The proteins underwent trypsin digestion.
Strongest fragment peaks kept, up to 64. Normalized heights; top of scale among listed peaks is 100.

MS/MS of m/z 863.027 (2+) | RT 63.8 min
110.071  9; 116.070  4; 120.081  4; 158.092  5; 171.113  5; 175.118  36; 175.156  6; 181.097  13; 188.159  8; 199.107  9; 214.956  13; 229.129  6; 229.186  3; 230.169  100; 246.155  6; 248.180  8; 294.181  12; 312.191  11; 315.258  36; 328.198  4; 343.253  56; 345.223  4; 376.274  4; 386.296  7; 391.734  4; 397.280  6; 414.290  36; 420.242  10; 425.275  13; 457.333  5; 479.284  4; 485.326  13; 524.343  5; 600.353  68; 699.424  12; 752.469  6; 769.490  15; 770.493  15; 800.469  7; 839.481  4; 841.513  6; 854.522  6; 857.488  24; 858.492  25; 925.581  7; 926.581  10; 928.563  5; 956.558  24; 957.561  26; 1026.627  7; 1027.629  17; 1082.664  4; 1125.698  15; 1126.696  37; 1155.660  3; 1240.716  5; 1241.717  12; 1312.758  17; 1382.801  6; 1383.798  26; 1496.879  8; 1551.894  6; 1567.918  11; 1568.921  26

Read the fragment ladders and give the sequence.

For the precursor at m/z 863.027 in charge state 2+, the neutral mass is 1724.039 Da.

y series read C-terminus first; origin at water plus a proton (19.018):
y1 175.118: +156.100 = R
y2 246.155: +71.037 = A
y3 345.223: +99.068 = V
y? 769.490: +424.267 = a stretch of undetermined residues
y? 925.581: +156.091 = a mass that would fit R, or G + V
y? 1026.627: +101.046 = T
y? 1125.698: +99.071 = V
y? 1240.716: +115.018 = D
y? 1382.801: +142.085 = perhaps A + A
From the end of the y ladder to the whole peptide (MH+): 342.25 = L/I with the terminal +229.16

b ladder from the N-terminus, baseline proton = 1.007:
b1 343.253: +342.246 = L/I with the terminal +229.16
b2 414.290: +71.037 = A
b3 485.326: +71.036 = A
b4 600.353: +115.027 = D
b5 699.424: +99.071 = V
b6 800.469: +101.045 = T
b7 857.488: +57.019 = G
b8 956.558: +99.070 = V

The steps fix (tmt)-LAADVTGV<424.267>VAR, where a mass stands for residues that they leave open. Leu and Ile weigh the same, so both are written L.

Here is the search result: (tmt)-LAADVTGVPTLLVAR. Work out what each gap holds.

424.267: PTLL, 424.269 by calculation
Calculated mass 1724.040 Da; observed 1724.039 Da.

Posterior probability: 0.99
Ions assigned: 158.092 -> y1-NH3; 171.113 -> VA internal; 175.118 -> y1; 181.097 -> PT-H2O internal; 199.107 -> PT internal; 229.129 -> y2-NH3; 230.169 -> cleaved tag; 246.155 -> y2; 294.181 -> PTL-H2O internal; 312.191 -> PTL internal; 315.258 -> a1; 328.198 -> y3-NH3; 343.253 -> b1; 345.223 -> y3; 386.296 -> a2; 397.280 -> LLVA internal; 414.290 -> b2; 425.275 -> PTLL internal; 457.333 -> a3; 485.326 -> b3; 524.343 -> PTLLV internal; 600.353 -> b4; 699.424 -> b5; 752.469 -> y7-NH3; 769.490 -> y7; 800.469 -> b6; 839.481 -> b7-H2O; 857.488 -> b7; 858.492 -> b7 M+1; 925.581 -> y9; 928.563 -> a8; 956.558 -> b8; 957.561 -> b8 M+1; 1026.627 -> y10; 1125.698 -> y11; 1240.716 -> y12; 1382.801 -> y14